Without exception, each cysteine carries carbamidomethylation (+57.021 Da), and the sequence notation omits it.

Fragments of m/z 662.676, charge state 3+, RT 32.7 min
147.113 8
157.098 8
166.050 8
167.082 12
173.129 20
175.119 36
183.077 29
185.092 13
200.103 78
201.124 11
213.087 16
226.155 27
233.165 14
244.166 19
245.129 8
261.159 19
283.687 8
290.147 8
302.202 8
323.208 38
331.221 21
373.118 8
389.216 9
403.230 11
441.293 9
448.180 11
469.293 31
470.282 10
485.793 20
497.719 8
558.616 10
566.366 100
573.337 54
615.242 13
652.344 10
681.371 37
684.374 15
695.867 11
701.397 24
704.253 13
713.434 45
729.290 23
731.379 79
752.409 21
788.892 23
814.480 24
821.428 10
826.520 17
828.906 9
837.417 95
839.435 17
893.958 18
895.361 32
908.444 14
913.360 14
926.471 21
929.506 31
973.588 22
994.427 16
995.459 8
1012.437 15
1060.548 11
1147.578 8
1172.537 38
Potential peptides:
1. AQLPDASSMDLQGLIDRR (confident)
Mods: none
Bond coverage: 8 of 17
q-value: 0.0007
Neutral mass: 1985.006 Da
Fragment matches: y_15++ at 837.42, y_13++ at 731.38, b_2+ at 200.10, y_1+ at 175.12, b_2-NH3+ at 183.08, y_14++ at 788.89, y_2+ at 331.22, y_8++ at 485.79, y_16++ at 893.96, y_11++ at 652.34, y_15+++ at 558.62, y_15-NH3++ at 828.91

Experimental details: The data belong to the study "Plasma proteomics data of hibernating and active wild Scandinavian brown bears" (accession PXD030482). The sample analysed here came from Ursus arctos arctos. Conditions of this sample: material: blood plasma (EDTA); extract: 50K MWCO filter permeate. Protease for the digest: trypsin. Spectra were acquired by HCD fragmentation; the instrument was Q Exactive HF.